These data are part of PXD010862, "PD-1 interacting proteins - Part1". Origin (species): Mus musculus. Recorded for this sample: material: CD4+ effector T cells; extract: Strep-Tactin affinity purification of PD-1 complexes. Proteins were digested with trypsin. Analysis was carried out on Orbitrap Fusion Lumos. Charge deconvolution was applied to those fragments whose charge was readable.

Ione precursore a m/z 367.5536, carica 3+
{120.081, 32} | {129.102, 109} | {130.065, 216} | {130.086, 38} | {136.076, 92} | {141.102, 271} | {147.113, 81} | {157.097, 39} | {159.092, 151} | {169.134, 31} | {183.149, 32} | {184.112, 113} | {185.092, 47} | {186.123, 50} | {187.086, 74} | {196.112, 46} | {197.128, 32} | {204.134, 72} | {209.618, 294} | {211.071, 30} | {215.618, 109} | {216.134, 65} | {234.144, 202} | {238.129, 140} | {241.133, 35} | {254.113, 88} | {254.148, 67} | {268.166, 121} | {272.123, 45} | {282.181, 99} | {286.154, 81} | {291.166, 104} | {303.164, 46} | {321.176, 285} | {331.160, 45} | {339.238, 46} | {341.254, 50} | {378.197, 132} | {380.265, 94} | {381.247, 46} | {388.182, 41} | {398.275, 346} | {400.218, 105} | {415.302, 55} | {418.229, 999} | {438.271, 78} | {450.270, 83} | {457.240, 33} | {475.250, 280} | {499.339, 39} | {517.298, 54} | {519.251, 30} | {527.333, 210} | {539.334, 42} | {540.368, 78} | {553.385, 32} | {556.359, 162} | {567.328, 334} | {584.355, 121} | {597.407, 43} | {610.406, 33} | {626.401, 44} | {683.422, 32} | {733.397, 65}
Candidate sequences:
  (cam)-KLVWVPSSK	likely, 80%
  K(cam)LVWVPSSK	unlikely, 5%
Protein match: Myosin-9 (Myh9, Q8VDD5) | Position in protein: 30-38 | Measured neutral mass: 1099.639 Da
Explained peaks under the best match: {"129.102": "y1-H2O", "130.086": "y1-NH3", "141.102": "b2-H2O 2+", "147.113": "y1", "157.097": "internal-PS-CO", "159.092": "imm W", "169.134": "internal-VP-CO", "185.092": "internal-PS", "186.123": "b1", "197.128": "internal-VP", "209.618": "y4 2+", "216.134": "y2-H2O", "234.144": "y2", "254.113": "internal-PSS-H2O", "272.123": "internal-PSS", "282.181": "b2-NH3", "286.154": "internal-VW", "303.164": "y3-H2O", "321.176": "y3", "380.265": "b3-H2O", "381.247": "b3-NH3", "398.275": "b3", "400.218": "y4-H2O", "418.229": "y4", "517.298": "y5", "556.359": "a4", "567.328": "b4-NH3", "584.355": "b4", "683.422": "b5"}